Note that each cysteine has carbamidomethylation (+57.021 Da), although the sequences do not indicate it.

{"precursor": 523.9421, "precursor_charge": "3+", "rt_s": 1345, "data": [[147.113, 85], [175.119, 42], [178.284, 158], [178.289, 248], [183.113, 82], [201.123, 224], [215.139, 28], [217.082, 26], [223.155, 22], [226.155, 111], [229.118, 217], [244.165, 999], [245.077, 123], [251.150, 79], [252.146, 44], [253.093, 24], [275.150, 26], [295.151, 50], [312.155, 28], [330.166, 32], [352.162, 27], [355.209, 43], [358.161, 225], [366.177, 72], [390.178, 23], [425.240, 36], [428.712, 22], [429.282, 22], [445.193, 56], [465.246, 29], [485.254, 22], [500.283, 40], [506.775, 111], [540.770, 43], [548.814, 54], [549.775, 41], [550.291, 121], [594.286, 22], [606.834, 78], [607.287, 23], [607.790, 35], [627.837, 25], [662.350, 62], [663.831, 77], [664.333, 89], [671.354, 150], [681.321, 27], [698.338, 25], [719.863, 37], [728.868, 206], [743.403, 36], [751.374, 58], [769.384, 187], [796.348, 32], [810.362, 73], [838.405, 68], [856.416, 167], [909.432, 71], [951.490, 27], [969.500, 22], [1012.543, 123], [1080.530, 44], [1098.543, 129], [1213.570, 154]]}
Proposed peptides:
* LDEISPGDKQKDPK | 0.99
PTMs: none; Elemental formula: C67H112N18O25; Calculated monoisotopic mass: 1568.8046 Da; Precursor mass error: -0.1 ppm; Explained intensity: 56%; Bond coverage: 7 of 13; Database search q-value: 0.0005; Observed mass: 1568.804 Da; Stretches of unproven order: P6-D12
What each peak is: 147.11 is y1; 201.12 is a2; 217.08 is int(DE-CO); 226.16 is y2-H2O; 229.12 is b2; 244.17 is y2; 245.08 is int(DE); 330.17 is a3; 358.16 is b3; 445.19 is int(DEIS); 500.28 is int(DKQK); 506.78 is y9++; 550.29 is y10++; 606.83 is y11++; 662.35 is y12-H2O++; 663.83 is b12++; 664.33 is b12++ isotope; 671.35 is y12++; 719.86 is y13-H2O++; 728.87 is y13++; 1012.54 is y9

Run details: Species sampled: Escherichia coli. Sample conditions: run type: fraction series; strain: K12; material: affinity pull-down eluate from cell lysate; genotype: SPA-tagged rpoB; treatment: anti-FLAG pull-down, bait RpoB; extract: sulfo-SDA crosslinked tryptic peptides, peptide size exclusion fraction; fraction: SEC fraction 11. Protease: trypsin. Mass spectrometer used: Orbitrap Fusion Lumos.